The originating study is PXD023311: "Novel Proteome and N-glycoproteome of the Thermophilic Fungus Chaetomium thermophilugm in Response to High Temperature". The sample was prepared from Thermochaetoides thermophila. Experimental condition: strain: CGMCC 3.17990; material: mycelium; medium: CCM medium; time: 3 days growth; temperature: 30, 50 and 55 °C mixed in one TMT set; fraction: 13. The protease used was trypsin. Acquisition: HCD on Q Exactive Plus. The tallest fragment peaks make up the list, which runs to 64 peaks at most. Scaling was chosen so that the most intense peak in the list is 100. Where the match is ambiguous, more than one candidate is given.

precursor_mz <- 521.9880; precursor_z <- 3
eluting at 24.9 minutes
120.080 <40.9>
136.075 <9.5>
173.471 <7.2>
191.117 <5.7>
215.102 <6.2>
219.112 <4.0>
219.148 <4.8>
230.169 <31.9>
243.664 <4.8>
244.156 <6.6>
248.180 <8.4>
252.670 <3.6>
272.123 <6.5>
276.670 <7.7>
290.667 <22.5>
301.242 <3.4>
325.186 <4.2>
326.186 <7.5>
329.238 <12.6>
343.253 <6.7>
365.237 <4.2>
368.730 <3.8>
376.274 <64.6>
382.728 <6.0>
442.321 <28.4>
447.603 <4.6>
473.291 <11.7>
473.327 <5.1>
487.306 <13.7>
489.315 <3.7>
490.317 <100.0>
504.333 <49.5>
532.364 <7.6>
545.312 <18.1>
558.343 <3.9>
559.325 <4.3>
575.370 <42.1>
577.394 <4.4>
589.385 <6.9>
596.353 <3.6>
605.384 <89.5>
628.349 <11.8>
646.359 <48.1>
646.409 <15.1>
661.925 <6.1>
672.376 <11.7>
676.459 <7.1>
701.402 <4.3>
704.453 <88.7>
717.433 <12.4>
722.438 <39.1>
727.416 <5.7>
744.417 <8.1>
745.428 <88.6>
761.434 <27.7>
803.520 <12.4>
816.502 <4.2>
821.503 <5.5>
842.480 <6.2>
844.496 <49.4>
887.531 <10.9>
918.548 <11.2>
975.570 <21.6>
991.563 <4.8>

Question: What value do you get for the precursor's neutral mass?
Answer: 1562.942 Da, calculated as (m/z − 1.00728) × 3.

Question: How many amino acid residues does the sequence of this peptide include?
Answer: 10 residues long.

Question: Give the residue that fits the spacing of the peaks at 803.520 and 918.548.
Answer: The separation is 115.028, consistent with aspartate (D) at residue mass 115.027.

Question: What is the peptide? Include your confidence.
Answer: [TMT6plex]-VIYVVDGVNK[TMT6plex]
Probability correct: 99%

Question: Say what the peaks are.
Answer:
y2+: 490.317
b3+: 605.384
b4+: 704.453
y1+: 376.274
cleaved tag: 230.169
b2+: 442.321
y5+: 761.434
b7+: 975.570
y4+: 646.409
b1+: 329.238
b5+: 803.520
y2-NH3+: 473.291
b6+: 918.548
immonium Y: 136.075
a4+: 676.459
y3+: 589.385
VDG internal: 272.123
VD internal: 215.102
a3+: 577.394
a1+: 301.242
Further peaks fit a co-eluting peptide: [TMT6plex]-LSDTVVFAQK[TMT6plex] (3+, m/z 522.65): y2+ 504.333, b3+ 545.312, y3+ 575.370, b4+ 646.359, y4+ 722.438, b5+ 745.428, y5+ 821.503, b6+ 844.496, b7+ 991.563